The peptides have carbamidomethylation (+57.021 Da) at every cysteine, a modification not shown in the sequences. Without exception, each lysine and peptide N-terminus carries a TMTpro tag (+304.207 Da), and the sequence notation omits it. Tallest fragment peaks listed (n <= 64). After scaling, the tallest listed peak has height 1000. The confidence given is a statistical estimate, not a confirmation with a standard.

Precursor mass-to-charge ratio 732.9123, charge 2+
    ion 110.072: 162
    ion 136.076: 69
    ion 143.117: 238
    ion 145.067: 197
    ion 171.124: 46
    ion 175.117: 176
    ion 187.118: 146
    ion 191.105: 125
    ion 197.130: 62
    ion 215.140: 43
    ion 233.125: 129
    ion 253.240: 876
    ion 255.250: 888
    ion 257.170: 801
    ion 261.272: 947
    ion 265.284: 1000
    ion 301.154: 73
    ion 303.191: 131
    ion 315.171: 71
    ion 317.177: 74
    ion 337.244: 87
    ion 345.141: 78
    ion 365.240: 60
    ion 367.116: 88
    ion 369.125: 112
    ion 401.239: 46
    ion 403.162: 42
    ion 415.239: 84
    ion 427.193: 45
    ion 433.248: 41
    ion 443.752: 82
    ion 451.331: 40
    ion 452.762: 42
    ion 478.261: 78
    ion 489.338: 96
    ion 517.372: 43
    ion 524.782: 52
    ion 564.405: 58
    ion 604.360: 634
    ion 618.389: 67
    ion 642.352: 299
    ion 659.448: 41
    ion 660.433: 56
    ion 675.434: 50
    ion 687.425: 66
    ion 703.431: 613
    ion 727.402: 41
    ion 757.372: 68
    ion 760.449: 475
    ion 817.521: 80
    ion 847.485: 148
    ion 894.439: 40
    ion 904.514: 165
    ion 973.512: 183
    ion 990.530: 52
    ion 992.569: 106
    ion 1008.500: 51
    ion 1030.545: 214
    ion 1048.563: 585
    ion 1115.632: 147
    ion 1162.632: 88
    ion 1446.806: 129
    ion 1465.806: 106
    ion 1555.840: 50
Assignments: 191.105 y2 +TA; 489.338 b2 +AL; 604.360 b3 +D; 703.431 b4 +V; 760.449 b5 +G; 847.485 b6 +S; 904.514 b7 +G; 1048.563 b9 +SG; 973.512 b8-H2O; 1030.545 b9-H2O; 675.434 a4; 301.154 int VGSG
Best hit: ALDVGSGSGILTA (prob. 99%)
Modified residues: only the fixed ones
Elemental formula: C57[13C]7H110N14[15N]2O22
Share of listed intensity explained: 28%
Precursor neutral mass: 1463.810 Da
Cleavage: one end was not made by the enzyme
Stretches of unproven order: A1-L2, S8-G9, T12-A13

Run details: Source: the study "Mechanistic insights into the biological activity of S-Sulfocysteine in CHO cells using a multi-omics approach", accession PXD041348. The analysed material came from Cricetulus griseus. Conditions of this sample: run type: fraction series; strain: CHO-K1 GS; material: cells; extract: tryptic peptides, high pH reversed-phase fraction; fraction: fraction 2. Protease for the digest: trypsin. Spectra were acquired on timsTOF Pro.